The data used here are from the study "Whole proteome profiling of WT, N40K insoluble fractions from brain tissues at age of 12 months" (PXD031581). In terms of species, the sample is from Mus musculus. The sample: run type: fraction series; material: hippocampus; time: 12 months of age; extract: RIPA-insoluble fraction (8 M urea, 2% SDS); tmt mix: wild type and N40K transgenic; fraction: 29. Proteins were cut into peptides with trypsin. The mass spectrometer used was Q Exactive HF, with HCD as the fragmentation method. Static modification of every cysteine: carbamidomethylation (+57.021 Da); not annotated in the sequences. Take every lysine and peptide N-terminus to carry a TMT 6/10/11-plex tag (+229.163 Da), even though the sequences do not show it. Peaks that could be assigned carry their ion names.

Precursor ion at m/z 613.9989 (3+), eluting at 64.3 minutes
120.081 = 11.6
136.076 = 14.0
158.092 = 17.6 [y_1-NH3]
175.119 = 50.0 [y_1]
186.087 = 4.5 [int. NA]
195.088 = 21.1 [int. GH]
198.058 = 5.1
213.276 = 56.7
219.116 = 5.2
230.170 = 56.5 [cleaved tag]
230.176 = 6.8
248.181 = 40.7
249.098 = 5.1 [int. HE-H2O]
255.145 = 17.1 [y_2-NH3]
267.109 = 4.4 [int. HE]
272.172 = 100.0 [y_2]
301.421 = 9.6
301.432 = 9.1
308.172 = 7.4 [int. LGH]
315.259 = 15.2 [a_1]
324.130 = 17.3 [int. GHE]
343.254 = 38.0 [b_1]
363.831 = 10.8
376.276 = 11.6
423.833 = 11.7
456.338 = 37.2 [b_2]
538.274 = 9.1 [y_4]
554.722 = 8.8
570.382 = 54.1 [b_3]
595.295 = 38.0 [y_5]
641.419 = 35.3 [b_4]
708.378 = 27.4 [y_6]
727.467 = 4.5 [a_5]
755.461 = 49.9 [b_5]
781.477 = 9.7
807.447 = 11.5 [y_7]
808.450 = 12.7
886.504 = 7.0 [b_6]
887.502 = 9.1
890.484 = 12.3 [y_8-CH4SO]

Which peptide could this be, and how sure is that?
1) LINANMM(+15.99)VLGHEPR (prob. 0.90)
2) LINANM(+15.99)MVLGHEPR (prob. 0.10)

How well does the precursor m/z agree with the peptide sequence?
The calculated m/z is 613.9972, so the error is +2.8 ppm.